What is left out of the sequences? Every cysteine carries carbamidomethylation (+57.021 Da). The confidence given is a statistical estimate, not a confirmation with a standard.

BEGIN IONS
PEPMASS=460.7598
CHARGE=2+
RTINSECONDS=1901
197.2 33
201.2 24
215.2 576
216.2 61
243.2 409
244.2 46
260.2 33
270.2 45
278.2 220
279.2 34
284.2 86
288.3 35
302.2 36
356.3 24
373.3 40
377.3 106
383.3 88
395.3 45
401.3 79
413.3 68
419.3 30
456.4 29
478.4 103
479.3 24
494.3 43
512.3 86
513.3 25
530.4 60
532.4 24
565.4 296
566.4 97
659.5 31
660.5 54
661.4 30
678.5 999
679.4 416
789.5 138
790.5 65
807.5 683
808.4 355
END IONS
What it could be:
1. IELSTVMK | 0.99
Modifications: none
Formula: C40H73N9O13S
Matched intensity: 80%
Bonds covered: 6 of 7
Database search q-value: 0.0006
Measured neutral mass: 919.505 Da
Marked peaks:
- 215.2: a2
- 243.2: b2
- 260.2: y2-H2O
- 278.2: y2
- 356.3: b3
- 377.3: y3
- 478.4: y4
- 479.3: y4 isotope
- 565.4: y5
- 566.4: y5 isotope
- 660.5: y6-H2O
- 678.5: y6
- 679.4: y6 isotope
- 789.5: y7-H2O
- 807.5: y7
- 808.4: y7 isotope

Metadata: Recorded for this sample: organism: enrichment culture (Acetobacterium wieringae and Comamonas sp.); material: cells; medium: H2/bicarbonate minimal medium; treatment: isoprene; time: 10 days. Digestion: trypsin. The peptide ions were fragmented by HCD; the mass spectrometer was Orbitrap Fusion Lumos. Fragment masses are of low resolution, good to about 0.5 m/z.